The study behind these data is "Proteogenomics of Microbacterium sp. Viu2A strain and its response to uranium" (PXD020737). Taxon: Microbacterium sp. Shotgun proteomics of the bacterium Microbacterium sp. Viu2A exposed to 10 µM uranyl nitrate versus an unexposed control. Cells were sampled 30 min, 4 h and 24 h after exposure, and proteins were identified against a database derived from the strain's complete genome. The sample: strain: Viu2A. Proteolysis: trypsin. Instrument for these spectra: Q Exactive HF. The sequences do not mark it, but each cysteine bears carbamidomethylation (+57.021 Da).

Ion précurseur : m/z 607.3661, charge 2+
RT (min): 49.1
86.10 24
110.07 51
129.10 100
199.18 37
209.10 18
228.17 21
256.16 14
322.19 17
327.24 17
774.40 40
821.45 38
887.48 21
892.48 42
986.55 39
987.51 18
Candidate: KVGELLAERAK - 0.60; or other - 0.40
Observed mass: 1212.718 Da
Fragment assignments: 986.55 -> y9, 228.17 -> b2, 129.10 -> y1-H2O, 86.10 -> immonium L/I